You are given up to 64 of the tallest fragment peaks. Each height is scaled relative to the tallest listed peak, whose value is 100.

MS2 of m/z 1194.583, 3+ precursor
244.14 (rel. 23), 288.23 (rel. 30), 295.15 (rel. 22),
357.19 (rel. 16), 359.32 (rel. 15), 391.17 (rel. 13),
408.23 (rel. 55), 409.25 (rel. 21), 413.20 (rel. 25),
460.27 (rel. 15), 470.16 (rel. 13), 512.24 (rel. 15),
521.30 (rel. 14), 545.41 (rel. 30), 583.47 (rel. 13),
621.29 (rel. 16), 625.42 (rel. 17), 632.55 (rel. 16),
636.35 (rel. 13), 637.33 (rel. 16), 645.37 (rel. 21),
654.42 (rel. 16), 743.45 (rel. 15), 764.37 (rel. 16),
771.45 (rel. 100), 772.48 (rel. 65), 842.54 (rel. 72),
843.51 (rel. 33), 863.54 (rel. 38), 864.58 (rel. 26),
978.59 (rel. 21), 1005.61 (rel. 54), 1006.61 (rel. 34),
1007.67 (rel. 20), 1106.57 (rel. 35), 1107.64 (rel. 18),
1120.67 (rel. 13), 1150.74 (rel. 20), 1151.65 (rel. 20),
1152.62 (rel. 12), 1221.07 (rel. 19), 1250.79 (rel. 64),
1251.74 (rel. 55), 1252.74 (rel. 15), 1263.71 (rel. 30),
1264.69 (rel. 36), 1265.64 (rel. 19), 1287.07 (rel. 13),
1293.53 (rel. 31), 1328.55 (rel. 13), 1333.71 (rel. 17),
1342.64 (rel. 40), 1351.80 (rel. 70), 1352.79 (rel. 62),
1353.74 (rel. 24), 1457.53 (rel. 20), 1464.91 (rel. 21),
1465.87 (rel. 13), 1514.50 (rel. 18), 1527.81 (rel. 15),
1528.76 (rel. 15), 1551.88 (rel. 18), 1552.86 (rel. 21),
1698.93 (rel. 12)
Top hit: M(ox)FIIDKVDGDIC(triox)LLNEFSITGSTYAPEGEVLK (85%); or anything else (15%)
Formula: C158H249N35O55S2
Matched intensity: 66%
Bond coverage: 20 of 31
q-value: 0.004
Species: Homo sapiens
Observed mass: 3580.727 Da
Residues the ladder does not order: M1-F2, K6-V7, G9-D10, C12-L13, L14-E16, G21-S22, P26-E27, G28-E29, V30-K32
Peaks accounted for: 295.15 -> b2 | 359.32 -> y3 | 408.23 -> b3 | 409.25 -> b3 iso1 | 521.30 -> b4 | 545.41 -> y5 | 632.55 -> b11++ | 636.35 -> b5 | 764.37 -> b13++ or b6 | 771.45 -> y7 | 772.48 -> y7 iso1 | 842.54 -> y8 | 843.51 -> y8 iso1 | 863.54 -> b7 | 864.58 -> b7 iso1 | 978.59 -> b8 | 1005.61 -> y9 | 1006.61 -> y9 iso1 | 1106.57 -> y10 | 1107.64 -> y10 iso1 | 1150.74 -> b10 | 1250.79 -> y12 | 1251.74 -> y12 iso1 | 1263.71 -> b11 | 1333.71 -> y13-H2O | 1351.80 -> y13 | 1352.79 -> y13 iso1 | 1464.91 -> y14 | 1465.87 -> y14 iso1 | 1527.81 -> b13 | 1528.76 -> b13 iso1 | 1551.88 -> y15 | 1552.86 -> y15 iso1 | 1698.93 -> y16

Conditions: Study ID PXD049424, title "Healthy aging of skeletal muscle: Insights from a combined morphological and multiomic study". The sample analysed here came from Homo sapiens. Sample conditions: material: skeletal muscle biopsy; clinical group: healthy (no neuromuscular disorder); extract: whole tissue protein lysate, tryptic digest. The sample was digested using trypsin. Spectra from Orbitrap Fusion Lumos, fragmentation method HCD. Fragments were measured at unit resolution, so match them within 0.5 m/z.